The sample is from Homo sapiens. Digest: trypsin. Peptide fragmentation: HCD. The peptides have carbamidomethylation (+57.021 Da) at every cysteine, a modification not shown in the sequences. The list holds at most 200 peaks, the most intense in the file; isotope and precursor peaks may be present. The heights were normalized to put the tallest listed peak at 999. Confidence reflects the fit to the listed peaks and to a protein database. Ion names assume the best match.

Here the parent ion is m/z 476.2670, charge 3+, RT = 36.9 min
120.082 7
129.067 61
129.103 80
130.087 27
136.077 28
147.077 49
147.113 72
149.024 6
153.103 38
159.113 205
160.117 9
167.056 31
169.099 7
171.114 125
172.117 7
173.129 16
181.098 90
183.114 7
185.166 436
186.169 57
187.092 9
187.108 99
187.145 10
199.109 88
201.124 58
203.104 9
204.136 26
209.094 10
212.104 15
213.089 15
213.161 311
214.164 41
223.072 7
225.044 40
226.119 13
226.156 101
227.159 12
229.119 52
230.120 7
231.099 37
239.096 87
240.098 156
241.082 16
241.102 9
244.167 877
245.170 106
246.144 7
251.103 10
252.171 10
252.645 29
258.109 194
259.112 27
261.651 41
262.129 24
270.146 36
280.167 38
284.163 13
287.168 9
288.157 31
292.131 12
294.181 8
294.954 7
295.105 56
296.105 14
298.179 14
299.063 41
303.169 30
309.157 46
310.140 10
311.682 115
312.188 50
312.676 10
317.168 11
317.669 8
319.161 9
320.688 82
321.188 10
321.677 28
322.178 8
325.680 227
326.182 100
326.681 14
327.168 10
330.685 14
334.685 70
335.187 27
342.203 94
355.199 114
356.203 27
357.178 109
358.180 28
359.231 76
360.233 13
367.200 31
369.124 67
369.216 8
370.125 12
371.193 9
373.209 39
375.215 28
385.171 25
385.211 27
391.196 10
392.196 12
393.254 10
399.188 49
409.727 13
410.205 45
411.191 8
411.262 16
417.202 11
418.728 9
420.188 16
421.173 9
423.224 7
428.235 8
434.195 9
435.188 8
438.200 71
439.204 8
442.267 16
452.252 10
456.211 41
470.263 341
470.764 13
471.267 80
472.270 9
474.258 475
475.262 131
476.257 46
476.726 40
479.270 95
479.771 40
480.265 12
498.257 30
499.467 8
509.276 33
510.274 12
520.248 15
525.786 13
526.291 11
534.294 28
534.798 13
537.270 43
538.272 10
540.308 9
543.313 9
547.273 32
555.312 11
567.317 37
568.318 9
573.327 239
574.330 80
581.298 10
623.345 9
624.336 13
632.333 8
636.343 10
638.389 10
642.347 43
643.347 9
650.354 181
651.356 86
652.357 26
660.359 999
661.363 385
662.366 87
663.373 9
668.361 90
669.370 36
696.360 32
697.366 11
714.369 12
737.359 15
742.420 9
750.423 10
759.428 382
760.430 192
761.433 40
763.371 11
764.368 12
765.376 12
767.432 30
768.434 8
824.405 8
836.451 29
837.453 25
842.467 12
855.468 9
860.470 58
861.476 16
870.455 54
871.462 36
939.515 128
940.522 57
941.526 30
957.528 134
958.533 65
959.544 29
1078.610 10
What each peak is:
y1 +K 147.11
y2 +P 244.17
y3 +E 373.21
y3^2 187.11
y4 +T 474.26
y5 +V 573.33
y5^2 287.17
y6 +S 660.36
y6^2 330.69
y7 +V 759.43
y8 +T 860.47
y9 +P 957.53
y9^2 479.27
b2 +IV 213.16
b3 +E 342.20
b4 +Q 470.26
b5 +P 567.32
b6 +T 668.36
b7 +V 767.43
y1-H2O 129.10
y1-NH3 130.09
y2-H2O 226.16
y3-H2O 355.20
y4-NH3^2 229.12
y5-H2O 555.31
y6-H2O 642.35
y6-H2O^2 321.68
y8-H2O 842.47
y9-H2O 939.52
y10-H2O^2 534.29
b4-H2O 452.25
b6-H2O 650.35
b8-H2O 836.45
a2 185.17
a4 442.27
PT-CO internal 171.11
TV-CO internal 173.13
PT-H2O internal 181.10
TV-H2O internal 183.11
PT internal 199.11
TV internal 201.12
TE-CO internal 203.10
TE-H2O internal 213.09
QP internal 226.12
TE internal 231.10
EQ-H2O internal 240.10
EQ internal 258.11
TVS-H2O internal 270.15
PTV-H2O internal 280.17
TVS internal 288.16
PTV internal 298.18
QPT-H2O internal 309.16
QPT internal 327.17
VEQ internal 357.18
PTVS internal 385.21
SVTE internal 417.20
EQPT internal 456.21
PT-CO internal M+1 172.12
a2 M+1 186.17
b2 M+1 214.16
y2-H2O M+1 227.16
EQ-H2O internal M+1 241.10
y2 M+1 245.17
EQ internal M+1 259.11
y6-H2O^2 M+1 322.18
y3-H2O M+1 356.20
VEQ internal M+1 358.18
b4 M+1 471.27
b4 M+2 472.27
y4 M+1 475.26
y9^2 M+1 479.77
y10-H2O^2 M+1 534.80
b5 M+1 568.32
y5 M+1 574.33
y6-H2O M+1 643.35
b6-H2O M+1 651.36
b6-H2O M+2 652.36
y6 M+1 661.36
y6 M+2 662.37
y6 M+3 663.37
b6 M+1 669.37
y7 M+1 760.43
y7 M+2 761.43
b7 M+1 768.43
b8-H2O M+1 837.45
y8 M+1 861.48
y9-H2O M+1 940.52
y9-H2O M+2 941.53
y9 M+1 958.53
y9 M+2 959.54
Proposed sequence: IVEQPTVSVTEPK
Reliability: 0.99
Modified residues: none
Calculated mass: 1425.7715 Da
Mass error: +5.4 ppm
Matched intensity: 75%
Backbone bonds with an ion: 11 of 12
From protein: DNA polymerase delta subunit 3 (POLD3, Q15054)
Position in protein: 262-274
Species: Homo sapiens
Precursor neutral mass: 1425.779 Da
Residues the ladder does not order: I1-V2